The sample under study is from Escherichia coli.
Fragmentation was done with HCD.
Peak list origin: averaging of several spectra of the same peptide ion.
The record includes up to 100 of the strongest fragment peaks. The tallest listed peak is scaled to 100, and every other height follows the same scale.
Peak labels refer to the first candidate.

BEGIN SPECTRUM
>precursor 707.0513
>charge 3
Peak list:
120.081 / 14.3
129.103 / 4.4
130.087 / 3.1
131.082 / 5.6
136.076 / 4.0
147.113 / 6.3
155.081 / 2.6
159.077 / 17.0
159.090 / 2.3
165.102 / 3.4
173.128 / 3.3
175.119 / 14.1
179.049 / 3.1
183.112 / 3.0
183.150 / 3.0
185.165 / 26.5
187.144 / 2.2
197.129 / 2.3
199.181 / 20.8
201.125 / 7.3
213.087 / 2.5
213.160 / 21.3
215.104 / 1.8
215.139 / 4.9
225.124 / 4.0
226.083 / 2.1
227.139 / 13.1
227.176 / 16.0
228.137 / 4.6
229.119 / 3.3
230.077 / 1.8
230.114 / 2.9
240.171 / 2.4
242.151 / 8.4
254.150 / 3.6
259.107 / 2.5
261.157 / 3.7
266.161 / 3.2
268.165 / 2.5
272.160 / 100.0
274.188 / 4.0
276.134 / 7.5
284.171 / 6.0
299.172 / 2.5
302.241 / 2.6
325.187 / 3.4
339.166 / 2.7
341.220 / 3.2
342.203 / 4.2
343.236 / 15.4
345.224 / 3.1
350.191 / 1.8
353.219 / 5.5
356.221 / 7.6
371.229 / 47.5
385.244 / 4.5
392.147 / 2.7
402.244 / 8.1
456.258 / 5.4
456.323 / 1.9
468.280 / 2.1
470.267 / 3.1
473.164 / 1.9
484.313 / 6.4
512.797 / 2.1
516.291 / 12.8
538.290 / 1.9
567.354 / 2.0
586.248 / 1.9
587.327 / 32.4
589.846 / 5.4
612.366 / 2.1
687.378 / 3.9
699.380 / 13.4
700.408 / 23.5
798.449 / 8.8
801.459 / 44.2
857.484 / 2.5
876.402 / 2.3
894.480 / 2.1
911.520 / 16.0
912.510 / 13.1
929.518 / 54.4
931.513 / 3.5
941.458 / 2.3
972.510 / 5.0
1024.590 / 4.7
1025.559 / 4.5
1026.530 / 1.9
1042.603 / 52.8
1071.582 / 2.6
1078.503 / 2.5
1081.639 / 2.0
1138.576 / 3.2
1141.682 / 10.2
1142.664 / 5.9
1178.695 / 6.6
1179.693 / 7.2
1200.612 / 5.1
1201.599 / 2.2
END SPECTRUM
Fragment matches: {"147.113": "y1", "284.171": "y2", "470.267": "y4", "699.380": "y6", "350.191": "y6^2+", "798.449": "y7", "911.520": "y8", "456.258": "y8^2+", "1024.590": "y9", "512.797": "y9^2+", "1081.639": "y10", "1178.695": "y11", "589.846": "y11^2+", "227.176": "b2", "356.221": "b3", "941.458": "b8", "129.103": "y1-H2O", "130.087": "y1-NH3", "266.161": "y2-H2O", "1078.503": "b10-NH3", "199.181": "a2", "912.510": "y8 iso1", "1179.693": "y11 iso1"}
Proposed sequence: LLELNENDPGILVTQSVHK
Confidence: 0.99
Could also be: none close
Modified residues: none | Formula: C93H155N25O31 | Theoretical neutral mass: 2118.1321 Da | Share of listed intensity explained: 19% | Backbone bonds with an ion: 11 of 18